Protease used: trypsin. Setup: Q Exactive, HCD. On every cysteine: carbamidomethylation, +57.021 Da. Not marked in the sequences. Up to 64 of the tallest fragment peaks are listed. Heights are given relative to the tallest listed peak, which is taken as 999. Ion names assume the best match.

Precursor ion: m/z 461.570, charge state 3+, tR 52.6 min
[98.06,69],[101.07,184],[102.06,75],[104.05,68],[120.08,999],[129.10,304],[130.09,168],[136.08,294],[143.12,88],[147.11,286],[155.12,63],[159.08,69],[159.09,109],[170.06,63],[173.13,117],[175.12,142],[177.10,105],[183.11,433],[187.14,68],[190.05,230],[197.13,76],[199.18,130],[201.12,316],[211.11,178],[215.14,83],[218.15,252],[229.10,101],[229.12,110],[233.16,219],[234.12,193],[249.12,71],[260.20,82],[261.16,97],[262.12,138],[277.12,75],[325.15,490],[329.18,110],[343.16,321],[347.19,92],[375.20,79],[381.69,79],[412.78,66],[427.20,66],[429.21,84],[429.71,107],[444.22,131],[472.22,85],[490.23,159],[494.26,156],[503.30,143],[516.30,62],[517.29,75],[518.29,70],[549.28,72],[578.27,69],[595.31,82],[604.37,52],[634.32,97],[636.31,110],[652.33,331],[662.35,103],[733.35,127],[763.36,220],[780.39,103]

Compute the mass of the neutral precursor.
That works out to 1381.688 Da: (m/z − 1.00728) × 3.

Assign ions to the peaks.
m/z 147.11: y1 +K
m/z 218.15: y2 +A
m/z 347.19: y3 +E
m/z 494.26: y4 +F
m/z 595.31: y5 +T
m/z 652.33: y6 +G
m/z 780.39: y7 +Q
m/z 229.12: b2 +EV
m/z 343.16: b3 +N
m/z 490.23: b4 +F
m/z 129.10: y1-H2O
m/z 130.09: y1-NH3
m/z 329.18: y3-H2O
m/z 634.32: y6-H2O
m/z 763.36: y7-NH3
m/z 381.69: y7-H2O²⁺
m/z 211.11: b2-H2O
m/z 325.15: b3-H2O
m/z 472.22: b4-H2O
m/z 102.06: a1
m/z 201.12: a2
m/z 159.08: internal GT
m/z 233.16: internal FL-CO
m/z 234.12: internal NF-CO
m/z 249.12: internal TF
m/z 261.16: internal FL
m/z 262.12: internal NF
m/z 277.12: internal FE
m/z 375.20: internal NFL
m/z 101.07: Imm-Q
m/z 120.08: Imm-F

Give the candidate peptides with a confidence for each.
EVNFLQGTFEAK - confident, 99%

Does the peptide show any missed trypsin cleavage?
No site was missed.

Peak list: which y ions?
y1, y2, y3, y4, y5, y6 and y7.

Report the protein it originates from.
Serpin domain-containing protein (PSYICH_LOCUS5996, A0A9P0CN97), residues 214 to 225.

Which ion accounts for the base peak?
m/z 120.08 represents Imm-F, namely the immonium ion of phenylalanine.